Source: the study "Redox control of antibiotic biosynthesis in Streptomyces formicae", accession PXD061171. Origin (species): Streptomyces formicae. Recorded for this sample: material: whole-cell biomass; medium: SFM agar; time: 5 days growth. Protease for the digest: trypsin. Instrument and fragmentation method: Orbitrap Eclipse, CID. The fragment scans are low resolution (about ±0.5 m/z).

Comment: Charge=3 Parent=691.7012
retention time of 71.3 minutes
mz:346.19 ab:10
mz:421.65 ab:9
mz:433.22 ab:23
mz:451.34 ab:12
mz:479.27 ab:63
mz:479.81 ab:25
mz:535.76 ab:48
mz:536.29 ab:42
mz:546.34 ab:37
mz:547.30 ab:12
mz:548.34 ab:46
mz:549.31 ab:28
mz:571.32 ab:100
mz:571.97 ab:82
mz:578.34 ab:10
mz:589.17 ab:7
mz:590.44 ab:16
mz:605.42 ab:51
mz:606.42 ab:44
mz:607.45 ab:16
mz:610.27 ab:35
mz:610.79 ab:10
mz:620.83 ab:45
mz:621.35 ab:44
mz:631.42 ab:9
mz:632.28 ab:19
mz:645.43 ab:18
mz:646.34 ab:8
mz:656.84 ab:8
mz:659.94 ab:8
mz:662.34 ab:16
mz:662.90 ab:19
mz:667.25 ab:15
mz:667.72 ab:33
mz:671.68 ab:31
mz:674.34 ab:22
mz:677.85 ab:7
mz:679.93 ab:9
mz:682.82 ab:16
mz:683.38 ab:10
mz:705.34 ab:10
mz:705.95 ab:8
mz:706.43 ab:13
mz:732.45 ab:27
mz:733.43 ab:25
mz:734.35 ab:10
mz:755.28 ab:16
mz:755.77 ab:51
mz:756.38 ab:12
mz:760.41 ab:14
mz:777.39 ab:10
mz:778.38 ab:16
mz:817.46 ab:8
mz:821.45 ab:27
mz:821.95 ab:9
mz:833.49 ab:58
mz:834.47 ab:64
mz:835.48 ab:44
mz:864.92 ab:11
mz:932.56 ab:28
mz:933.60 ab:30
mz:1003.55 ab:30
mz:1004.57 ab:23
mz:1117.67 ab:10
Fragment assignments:
mz,ion
346.19,y3
433.22,y4
546.34,y5
645.43,y6
732.45,y7
833.49,y8
932.56,y9
1003.55,y10
590.44,b3
705.34,b4
479.27,b6²⁺
535.76,b7²⁺
571.32,b8²⁺
620.83,b9²⁺
671.68,b10²⁺
662.34,b10-H2O²⁺
705.95,b11-H2O²⁺
547.30,y5 13C
646.34,y6 13C
1004.57,y10 13C
Plausible peptides:
1. (+304.21)-AVN(+0.98)DHDLAVTSVLSGNR (95%)
Chemical formula: C81[13C]7H146N24[15N]2O31; Theoretical neutral mass: 2072.0823 Da; Precursor error: -0.2 ppm; Intensity explained: 38%; From protein: Aconitate hydratase (KY5_6133, A0A291QHG3); Species: Streptomyces formicae; Precursor neutral mass: 2072.082 Da; Residues whose order the peaks leave open: A1-N3, H5-D6, G15-R17